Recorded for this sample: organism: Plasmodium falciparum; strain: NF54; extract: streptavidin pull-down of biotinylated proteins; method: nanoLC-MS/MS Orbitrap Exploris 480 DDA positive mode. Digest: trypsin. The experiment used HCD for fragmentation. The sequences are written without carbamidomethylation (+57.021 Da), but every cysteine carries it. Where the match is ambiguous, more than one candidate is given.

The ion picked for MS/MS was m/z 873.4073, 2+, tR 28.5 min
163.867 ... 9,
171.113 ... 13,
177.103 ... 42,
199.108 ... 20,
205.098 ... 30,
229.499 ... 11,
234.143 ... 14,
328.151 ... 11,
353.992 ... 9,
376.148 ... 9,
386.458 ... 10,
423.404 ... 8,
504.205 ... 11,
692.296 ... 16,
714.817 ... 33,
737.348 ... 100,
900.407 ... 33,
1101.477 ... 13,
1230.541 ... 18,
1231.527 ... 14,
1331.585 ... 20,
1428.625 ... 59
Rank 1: GFLPTESNYPYDQSK
Match confidence: almost certain, 99%
Mods: none | Calculated mass: 1744.7944 Da | Mass error: +3.2 ppm | Matched intensity: 85% | Bonds covered: 8 of 14 | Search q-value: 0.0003 | Neutral mass: 1744.800 Da
Fragment ions: internal-PT-CO 171.113, a2 177.103, internal-PT 199.108, b2 205.098, y2 234.143, internal-PTE 328.151, internal-PYD 376.148, internal-PYDQ 504.205, y12²⁺ 714.817, y6 737.348, y7 900.407, y9 1101.477, y10 1230.541, y11 1331.585, y12 1428.625